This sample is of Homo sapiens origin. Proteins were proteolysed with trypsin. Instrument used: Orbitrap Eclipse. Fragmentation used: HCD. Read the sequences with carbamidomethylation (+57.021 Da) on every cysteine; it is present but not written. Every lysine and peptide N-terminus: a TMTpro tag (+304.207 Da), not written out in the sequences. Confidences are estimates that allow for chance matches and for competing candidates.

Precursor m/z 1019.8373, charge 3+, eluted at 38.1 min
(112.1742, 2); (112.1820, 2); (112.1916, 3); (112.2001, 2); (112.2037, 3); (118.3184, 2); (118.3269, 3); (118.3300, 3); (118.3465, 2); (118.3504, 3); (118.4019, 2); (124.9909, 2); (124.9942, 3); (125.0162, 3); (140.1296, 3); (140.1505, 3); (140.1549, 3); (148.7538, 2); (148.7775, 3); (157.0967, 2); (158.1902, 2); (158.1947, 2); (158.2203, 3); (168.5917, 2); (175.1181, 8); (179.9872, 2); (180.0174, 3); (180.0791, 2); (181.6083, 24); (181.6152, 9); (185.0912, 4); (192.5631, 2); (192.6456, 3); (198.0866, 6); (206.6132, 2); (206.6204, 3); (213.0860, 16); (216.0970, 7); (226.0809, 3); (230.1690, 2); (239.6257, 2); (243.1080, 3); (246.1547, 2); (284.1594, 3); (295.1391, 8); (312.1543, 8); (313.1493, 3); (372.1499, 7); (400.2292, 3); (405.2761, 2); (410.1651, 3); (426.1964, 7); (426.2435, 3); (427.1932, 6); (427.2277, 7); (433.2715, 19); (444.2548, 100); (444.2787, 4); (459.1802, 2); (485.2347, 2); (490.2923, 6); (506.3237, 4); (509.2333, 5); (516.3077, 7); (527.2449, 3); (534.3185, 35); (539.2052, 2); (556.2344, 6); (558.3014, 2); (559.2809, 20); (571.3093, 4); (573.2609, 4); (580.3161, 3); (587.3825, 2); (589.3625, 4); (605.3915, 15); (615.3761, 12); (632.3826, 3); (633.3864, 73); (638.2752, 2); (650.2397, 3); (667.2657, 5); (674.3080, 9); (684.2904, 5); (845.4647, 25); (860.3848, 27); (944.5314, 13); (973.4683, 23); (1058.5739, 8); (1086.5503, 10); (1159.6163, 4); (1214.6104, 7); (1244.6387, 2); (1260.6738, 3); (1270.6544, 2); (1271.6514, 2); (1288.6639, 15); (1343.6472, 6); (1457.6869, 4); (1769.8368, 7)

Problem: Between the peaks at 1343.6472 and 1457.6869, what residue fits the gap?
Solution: Gap: 114.0397 | Match: asparagine (N) | Residue mass: 114.0429

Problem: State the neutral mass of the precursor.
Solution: In daltons, 3056.490, from (m/z − 1.00728) × 3.

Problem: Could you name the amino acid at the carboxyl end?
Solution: R, that is, arginine.

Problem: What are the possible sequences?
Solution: QTVPDVNTEPSQNEQIIWDDPTAR
Match confidence: almost certain, 99%

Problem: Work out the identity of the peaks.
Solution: 157.0967 = internal PS-28, 175.1181 = y1, 185.0912 = internal PS, 198.0866 = internal NT-18, 213.0860 = internal PD, 216.0970 = internal NT, 243.1080 = internal QN, 246.1547 = y2, 295.1391 = internal PSQ-18, 312.1543 = internal VPD, 313.1493 = internal PSQ, 372.1499 = internal QNE, 405.2761 = a1, 426.1964 = internal PDVN, 426.2435 = y4-18, 427.1932 = internal PSQN, 427.2277 = y4-17, 433.2715 = b1, 444.2548 = y4, 459.1802 = internal SQNE, 485.2347 = internal NEQI, 506.3237 = a2, 516.3077 = b2-18, 527.2449 = internal PDVNT, 534.3185 = b2, 556.2344 = internal PSQNE, 559.2809 = y5, 605.3915 = a3, 615.3761 = b3-18, 633.3864 = b3, 674.3080 = y6, 684.2904 = internal PSQNEQ, 845.4647 = b5, 860.3848 = y7, 944.5314 = b6, 973.4683 = y8, 1058.5739 = b7, 1086.5503 = y9, 1159.6163 = b8, 1214.6104 = y10, 1260.6738 = a9, 1270.6544 = b9-18, 1271.6514 = b9-18 iso1, 1288.6639 = b9, 1343.6472 = y11, 1457.6869 = y12, 1769.8368 = y15